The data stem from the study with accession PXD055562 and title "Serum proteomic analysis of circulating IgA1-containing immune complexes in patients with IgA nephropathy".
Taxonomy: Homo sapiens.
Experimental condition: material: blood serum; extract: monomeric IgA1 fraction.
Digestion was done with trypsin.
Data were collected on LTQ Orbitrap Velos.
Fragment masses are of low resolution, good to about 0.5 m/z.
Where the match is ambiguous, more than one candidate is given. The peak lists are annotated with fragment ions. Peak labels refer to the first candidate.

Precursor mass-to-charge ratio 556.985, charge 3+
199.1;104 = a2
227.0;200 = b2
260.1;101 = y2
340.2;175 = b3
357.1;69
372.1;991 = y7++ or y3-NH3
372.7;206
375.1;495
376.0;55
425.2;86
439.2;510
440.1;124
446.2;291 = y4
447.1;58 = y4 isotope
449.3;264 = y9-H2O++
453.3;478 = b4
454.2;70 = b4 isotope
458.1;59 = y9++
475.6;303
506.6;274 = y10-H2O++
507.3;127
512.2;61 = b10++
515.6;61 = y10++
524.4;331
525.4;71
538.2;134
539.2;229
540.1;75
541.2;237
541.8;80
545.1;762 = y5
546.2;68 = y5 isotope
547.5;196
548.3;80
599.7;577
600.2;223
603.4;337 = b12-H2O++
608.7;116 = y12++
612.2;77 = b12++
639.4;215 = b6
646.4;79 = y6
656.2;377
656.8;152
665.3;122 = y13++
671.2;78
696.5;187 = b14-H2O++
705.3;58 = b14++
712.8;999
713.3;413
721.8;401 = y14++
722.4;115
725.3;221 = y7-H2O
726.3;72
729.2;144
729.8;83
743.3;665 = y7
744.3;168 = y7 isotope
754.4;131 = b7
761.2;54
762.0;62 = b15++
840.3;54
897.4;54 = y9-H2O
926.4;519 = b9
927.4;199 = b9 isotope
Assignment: LIILVSDGDPTVGELK (confidence 99%)
Modified residues: none
Formula: C75H129N17O25
Theoretical neutral mass: 1667.9346 Da
Intensity explained: 53%
Bond coverage: 11 of 15
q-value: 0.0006
Neutral mass: 1667.933 Da
Residues whose order the peaks leave open: V5-S6, G8-D9, G13-E14